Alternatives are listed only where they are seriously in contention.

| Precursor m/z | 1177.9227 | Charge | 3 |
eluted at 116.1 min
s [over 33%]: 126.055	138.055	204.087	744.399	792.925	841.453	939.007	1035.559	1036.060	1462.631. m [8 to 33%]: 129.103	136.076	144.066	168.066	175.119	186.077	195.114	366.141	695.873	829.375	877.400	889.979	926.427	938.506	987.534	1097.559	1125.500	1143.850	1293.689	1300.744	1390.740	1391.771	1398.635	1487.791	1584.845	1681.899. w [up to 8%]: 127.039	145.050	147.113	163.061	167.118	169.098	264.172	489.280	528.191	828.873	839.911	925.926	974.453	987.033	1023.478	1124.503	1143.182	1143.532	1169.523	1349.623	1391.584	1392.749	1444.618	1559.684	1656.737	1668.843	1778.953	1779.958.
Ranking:
1. AASEM[Oxidation]ESALGQHYAPPPPPPPPPVPAPVEDNLSR (confidence 90%)
Modifications: oxidation on M5
Chemical formula: C157H239N41O50S
Share of listed intensity explained: 65%
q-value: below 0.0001
From protein: Vinculin (A0A8R2M8N6)
Identified fragments: y1 175.12 | y4 489.28 | y10 1097.56 | y12 1293.69 | y13 1390.74 | y13++ 695.87 | y14 1487.79 | y14++ 744.40 | y15 1584.85 | y15++ 792.93 | y16 1681.90 | y16++ 841.45 | y17 1778.95 | y17++ 889.98 | y18++ 938.51 | y19++ 987.03 | y20++ 1035.56 | b13 1391.58 | b14 1462.63 | b15 1559.68 | b16 1656.74 | b16++ 828.87 | b17++ 877.40 | b18++ 925.93 | b19++ 974.45 | b14-CH4SO 1398.64 | b14-H2O 1444.62 | int(PP-CO) 167.12 | int(AP) 169.10 | int(PP) 195.11 | Y immonium 136.08 | b16++ isotope 829.38 | b18++ isotope 926.43 | y18++ isotope 939.01 | y19++ isotope 987.53 | y20++ isotope 1036.06 | y17 isotope 1779.96

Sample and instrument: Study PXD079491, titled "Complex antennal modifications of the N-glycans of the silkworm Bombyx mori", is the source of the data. The specimen is from Bombyx mori. The sample: extract: HILIC glycopeptide enrichment, trypsin in-solution digest. The enzyme used for digestion was trypsin. Acquired on Q Exactive HF with HCD.